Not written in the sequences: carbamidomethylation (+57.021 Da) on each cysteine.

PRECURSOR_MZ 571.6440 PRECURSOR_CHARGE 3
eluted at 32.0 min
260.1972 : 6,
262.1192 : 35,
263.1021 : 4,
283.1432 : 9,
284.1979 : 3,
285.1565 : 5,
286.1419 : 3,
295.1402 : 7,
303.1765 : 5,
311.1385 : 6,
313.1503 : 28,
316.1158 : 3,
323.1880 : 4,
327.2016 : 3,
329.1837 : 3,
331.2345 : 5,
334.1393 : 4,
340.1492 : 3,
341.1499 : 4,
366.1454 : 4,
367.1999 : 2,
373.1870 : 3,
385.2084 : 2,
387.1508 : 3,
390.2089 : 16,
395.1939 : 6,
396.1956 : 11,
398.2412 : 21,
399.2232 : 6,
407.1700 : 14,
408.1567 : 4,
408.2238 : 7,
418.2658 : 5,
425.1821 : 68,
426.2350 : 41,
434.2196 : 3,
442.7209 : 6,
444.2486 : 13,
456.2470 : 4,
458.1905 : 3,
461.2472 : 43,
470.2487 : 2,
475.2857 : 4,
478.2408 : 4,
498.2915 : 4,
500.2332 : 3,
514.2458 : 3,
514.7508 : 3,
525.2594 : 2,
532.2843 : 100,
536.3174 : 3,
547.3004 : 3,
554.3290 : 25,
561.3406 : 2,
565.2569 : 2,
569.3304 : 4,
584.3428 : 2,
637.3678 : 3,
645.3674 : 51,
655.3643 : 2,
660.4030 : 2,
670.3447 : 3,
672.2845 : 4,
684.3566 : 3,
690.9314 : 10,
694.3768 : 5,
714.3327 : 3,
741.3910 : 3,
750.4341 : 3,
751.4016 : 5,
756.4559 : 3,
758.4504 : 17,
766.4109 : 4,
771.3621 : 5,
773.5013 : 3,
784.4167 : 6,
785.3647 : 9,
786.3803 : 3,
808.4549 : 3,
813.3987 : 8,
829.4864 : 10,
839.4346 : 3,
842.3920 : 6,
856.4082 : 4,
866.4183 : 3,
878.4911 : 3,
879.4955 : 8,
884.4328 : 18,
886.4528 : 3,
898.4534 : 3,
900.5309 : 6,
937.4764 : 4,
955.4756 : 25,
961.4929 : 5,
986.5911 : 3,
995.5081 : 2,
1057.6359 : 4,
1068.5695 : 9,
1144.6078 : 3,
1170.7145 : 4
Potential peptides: {"LAVDVADEAALIAASQR": 0.99}
Mods: none
Elemental formula: C73H125N21O26
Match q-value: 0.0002
Protein's organism: Myxococcus xanthus
Neutral mass: 1711.910 Da
Termini: one end was not made by the enzyme
Order not shown by the fragments: L1-V3, Q16-R17
Interpreted peaks:
| m/z | ion |
|---|---|
| 284.20 | b3 |
| 286.14 | internal-AVD |
| 303.18 | y2 |
| 316.12 | internal-ADE |
| 323.19 | y6(2+) |
| 373.19 | y3-NH3 |
| 385.21 | internal-AVDV |
| 387.15 | internal-ADEA |
| 390.21 | y3 |
| 399.22 | b4 |
| 461.25 | y4 |
| 498.29 | b5 |
| 532.28 | y5 |
| 569.33 | b6 |
| 645.37 | y6 |
| 684.36 | b7 |
| 758.45 | y7 |
| 813.40 | b8 |
| 829.49 | y8 |
| 866.42 | b9-H2O |
| 884.43 | b9 |
| 900.53 | y9 |
| 955.48 | b10 |
| 1068.57 | b11 |
| 1144.61 | y11 |

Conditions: The material is from Myxococcus xanthus DK 1622. Sample details: strain: DK1622 background; material: cells. The digest was prepared with trypsin. Mass spectrometer Orbitrap Exploris 480, fragmentation HCD.